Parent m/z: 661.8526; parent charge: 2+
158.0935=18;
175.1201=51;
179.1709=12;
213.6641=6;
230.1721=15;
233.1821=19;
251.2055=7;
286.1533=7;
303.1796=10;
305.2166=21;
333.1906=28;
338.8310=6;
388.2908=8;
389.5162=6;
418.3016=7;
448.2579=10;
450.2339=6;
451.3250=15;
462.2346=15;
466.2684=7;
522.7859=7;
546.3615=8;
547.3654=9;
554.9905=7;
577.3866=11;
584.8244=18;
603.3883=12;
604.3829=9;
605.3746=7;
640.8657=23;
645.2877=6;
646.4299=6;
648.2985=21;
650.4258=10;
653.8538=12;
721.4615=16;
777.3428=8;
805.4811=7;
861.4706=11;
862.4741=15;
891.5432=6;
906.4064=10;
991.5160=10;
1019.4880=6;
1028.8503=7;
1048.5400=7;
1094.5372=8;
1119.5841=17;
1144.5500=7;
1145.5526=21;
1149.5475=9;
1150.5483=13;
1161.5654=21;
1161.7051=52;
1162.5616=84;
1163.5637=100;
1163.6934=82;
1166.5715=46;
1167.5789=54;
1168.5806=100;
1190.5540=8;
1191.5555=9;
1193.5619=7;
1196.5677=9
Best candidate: (+304.21)-LQEGEEGTR (90%)
Intensity explained: 16%; Protein: Teneurin-1 (Tenm1, Q9WTS4); Taxon: Mus musculus; Measured neutral mass: 1321.691 Da
Assignments: 175.1201 [y1 +R], 333.1906 [y3 +GT], 462.2346 [y4 +E], 648.2985 [y6 +GE], 777.3428 [y7 +E], 418.3016 [b1 +(+304.21)-L], 546.3615 [b2 +Q], 861.4706 [b5 +EGE], 158.0935 [y1-NH3], 305.2166 [cleaved tag]

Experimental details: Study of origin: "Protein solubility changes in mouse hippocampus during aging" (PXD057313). The sample comes from Mus musculus. Experimental condition: run type: fraction series; material: hippocampus; fraction: 14. The enzyme used for digestion was trypsin. MS instrument: Orbitrap Exploris 480 | fragmentation: HCD.